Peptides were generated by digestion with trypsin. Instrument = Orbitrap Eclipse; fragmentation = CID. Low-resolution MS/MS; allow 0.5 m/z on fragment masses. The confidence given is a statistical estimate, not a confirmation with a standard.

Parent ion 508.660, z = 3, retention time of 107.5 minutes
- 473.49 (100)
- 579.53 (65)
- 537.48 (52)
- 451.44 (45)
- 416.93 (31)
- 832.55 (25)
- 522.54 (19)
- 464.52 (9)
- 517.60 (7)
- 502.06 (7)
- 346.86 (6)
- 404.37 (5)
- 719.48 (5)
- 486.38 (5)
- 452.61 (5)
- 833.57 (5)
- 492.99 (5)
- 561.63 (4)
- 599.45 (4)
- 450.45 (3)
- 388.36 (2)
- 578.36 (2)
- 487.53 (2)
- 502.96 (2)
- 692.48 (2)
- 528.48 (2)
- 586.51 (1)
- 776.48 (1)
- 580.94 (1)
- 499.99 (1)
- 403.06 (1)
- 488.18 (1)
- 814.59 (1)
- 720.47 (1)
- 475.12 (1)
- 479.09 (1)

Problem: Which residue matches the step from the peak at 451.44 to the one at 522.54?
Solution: Subtraction gives 71.10, which matches the residue mass of alanine (A) (71.04).

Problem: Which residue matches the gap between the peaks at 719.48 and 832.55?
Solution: A gap of 113.07 fits leucine or isoleucine (L/I), residue mass 113.08.

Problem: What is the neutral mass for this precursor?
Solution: Computed: 1522.958 Da. Method: (m/z − 1.00728) × 3.

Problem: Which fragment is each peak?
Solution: [(451.44, "y1 +K[TMTpro]"), (522.54, "y2 +A"), (579.53, "y3 +G"), (346.86, "y4^2+ +L"), (404.37, "b1 +[TMTpro]-V"), (517.60, "b2 +I"), (719.48, "b4 +SD"), (832.55, "b5 +L"), (416.93, "b5^2+"), (473.49, "b6^2+ +L"), (502.06, "b7^2+ +G"), (537.48, "b8^2+ +A"), (464.52, "b6-H2O^2+"), (492.99, "b7-H2O^2+"), (452.61, "y1 iso1"), (720.47, "b4 iso1"), (833.57, "b5 iso1")]

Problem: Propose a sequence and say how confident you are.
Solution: [TMTpro]-VISDLLGAK[TMTpro]
Match confidence: 99%

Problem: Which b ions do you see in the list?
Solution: b1, b2, b4, b5, b6, b7 and b8.

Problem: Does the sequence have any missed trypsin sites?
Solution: It has none.

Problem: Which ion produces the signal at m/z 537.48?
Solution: Ion b8^2+ is the peak at m/z 537.48: the first 8 residues (VISDLLGA), charge 2+.

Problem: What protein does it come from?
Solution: Rod cGMP-specific 3',5'-cyclic phosphodiesterase subunit alpha (Pde6a, P27664), residues 32 to 40.